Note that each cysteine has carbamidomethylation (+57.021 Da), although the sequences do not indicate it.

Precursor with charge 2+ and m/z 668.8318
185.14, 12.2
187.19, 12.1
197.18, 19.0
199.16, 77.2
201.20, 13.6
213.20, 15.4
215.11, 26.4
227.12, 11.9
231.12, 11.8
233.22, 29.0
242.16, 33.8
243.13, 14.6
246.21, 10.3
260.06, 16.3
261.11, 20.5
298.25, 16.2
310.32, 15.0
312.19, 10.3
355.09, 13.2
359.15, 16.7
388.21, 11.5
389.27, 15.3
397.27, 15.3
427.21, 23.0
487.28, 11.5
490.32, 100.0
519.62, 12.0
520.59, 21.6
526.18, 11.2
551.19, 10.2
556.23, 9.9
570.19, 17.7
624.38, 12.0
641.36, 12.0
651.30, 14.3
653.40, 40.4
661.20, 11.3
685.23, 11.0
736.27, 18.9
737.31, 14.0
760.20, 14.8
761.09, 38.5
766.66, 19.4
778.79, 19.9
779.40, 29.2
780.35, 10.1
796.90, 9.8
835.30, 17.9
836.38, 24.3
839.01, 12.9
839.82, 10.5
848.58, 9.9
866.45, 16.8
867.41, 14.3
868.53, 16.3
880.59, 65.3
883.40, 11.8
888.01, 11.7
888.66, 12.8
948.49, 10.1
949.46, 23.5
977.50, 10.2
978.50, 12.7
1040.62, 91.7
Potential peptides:
#1 IQFLVMDEADR, fairly high, 90%
Modifications: none
Calculated mass: 1335.6493 Da
Bonds covered: 5 of 10
Observed mass: 1335.649 Da
Order not fixed by the main ion series: I1-Q2, M6-D7, E8-R11
Marked peaks: b2 (242.16); b3 (389.27); y4 (490.32); y6 (736.27); y7 (835.30); y8 (948.49)

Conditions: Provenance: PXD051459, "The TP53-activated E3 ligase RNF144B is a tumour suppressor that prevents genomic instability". The analysed material came from Mus musculus. Experimental condition: material: oncogene-expressing (E1A, HRas G12V) mouse embryonic fibroblasts; genotype: control shRNA (Renilla); medium: DMEM with 10% FBS. Protease for the digest: trypsin. Spectra from Orbitrap Eclipse, fragmentation method HCD. Fragments were measured at unit resolution, so match them within 0.5 m/z.